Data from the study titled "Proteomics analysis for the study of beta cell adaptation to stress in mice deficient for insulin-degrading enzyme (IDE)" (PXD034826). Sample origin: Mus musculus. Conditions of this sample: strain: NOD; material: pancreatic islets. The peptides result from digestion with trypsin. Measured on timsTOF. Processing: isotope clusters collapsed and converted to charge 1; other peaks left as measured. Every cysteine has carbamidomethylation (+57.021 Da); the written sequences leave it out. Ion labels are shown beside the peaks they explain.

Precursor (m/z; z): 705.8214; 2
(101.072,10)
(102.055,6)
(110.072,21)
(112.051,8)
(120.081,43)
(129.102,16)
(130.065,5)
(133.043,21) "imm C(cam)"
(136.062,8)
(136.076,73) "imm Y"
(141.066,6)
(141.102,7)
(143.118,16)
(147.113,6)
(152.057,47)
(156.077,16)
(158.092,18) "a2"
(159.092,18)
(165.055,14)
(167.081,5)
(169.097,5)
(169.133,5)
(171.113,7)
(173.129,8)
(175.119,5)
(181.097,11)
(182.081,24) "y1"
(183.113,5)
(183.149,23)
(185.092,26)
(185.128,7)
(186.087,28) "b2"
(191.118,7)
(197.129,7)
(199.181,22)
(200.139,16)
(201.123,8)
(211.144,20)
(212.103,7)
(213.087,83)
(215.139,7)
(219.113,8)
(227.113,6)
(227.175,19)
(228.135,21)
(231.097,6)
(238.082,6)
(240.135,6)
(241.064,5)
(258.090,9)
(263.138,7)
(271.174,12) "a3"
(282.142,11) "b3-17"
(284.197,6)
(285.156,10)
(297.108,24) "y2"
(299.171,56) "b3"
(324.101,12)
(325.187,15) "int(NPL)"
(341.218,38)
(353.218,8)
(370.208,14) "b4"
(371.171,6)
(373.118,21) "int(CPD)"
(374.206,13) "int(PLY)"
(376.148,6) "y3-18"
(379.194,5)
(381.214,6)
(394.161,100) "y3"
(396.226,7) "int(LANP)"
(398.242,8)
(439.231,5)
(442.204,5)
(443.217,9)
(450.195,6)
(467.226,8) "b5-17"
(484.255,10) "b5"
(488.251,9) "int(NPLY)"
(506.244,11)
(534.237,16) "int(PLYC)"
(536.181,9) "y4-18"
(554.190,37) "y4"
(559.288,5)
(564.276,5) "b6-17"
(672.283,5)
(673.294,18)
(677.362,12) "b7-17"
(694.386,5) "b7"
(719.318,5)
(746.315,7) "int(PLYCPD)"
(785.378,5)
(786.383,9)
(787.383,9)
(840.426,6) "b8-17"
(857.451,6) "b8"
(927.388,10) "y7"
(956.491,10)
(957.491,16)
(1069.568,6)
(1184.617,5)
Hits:
1. NALANPLYCPDY (confidence 99%)
Elemental formula: C63H91N15O20S
Calculated monoisotopic mass: 1409.6286 Da
Precursor mass error: -0.2 ppm
Intensity explained: 41%
Bond coverage: 9 of 11
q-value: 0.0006
Observed mass: 1409.628 Da
Order taken from the database: N1-A2, P6-L7